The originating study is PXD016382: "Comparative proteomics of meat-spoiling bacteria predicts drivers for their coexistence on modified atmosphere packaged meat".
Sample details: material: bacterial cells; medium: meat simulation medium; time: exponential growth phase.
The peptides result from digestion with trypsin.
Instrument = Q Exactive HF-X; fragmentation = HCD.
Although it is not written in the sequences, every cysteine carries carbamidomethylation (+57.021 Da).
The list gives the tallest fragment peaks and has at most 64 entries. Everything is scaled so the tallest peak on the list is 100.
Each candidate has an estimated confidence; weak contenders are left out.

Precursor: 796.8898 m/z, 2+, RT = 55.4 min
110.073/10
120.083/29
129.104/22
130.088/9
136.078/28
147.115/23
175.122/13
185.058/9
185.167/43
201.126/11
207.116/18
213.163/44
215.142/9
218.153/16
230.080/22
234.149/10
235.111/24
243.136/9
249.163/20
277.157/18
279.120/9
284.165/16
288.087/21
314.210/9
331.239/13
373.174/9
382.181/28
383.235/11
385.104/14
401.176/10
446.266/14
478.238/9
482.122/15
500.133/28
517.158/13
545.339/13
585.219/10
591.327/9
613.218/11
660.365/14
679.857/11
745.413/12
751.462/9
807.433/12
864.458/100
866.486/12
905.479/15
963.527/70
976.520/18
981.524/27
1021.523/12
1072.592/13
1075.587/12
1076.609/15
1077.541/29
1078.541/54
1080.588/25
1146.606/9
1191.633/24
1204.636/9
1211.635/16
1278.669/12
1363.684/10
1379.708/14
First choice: DNN[+0.9840]GDIVGFDVDLAK
Probability correct: 95%
Modifications: deamidation on N3
Calculated monoisotopic mass: 1591.7366 Da
Share of listed intensity explained: 43%
Bonds covered: 12 of 14
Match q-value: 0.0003
Protein: Amino acid ABC transporter substrate-binding protein (RAK27_16340, A0AAW9JXA4)
Position in protein: 61-75
Taxon: Carnobacterium maltaromaticum
Observed mass: 1591.765 Da
Stretches of unproven order: D1-N2, N3-G4
Labelled peaks:
* 120.083 = imm F
* 129.104 = y(1)-H2O
* 130.088 = y(1)-NH3
* 147.115 = y(1)
* 201.126 = y(2)-NH3
* 218.153 = y(2)
* 230.080 = b(2)
* 288.087 = int N[+0.9840]GD
* 314.210 = y(3)-NH3
* 331.239 = y(3)
* 385.104 = b(4)-NH3
* 446.266 = y(4)
* 500.133 = b(5)-NH3
* 517.158 = b(5)
* 545.339 = y(5)
* 613.218 = b(6)-NH3
* 660.365 = y(6)
* 807.433 = y(7)
* 864.458 = y(8)
* 963.527 = y(9)
* 1076.609 = y(10)
* 1191.633 = y(11)
* 1363.684 = y(13)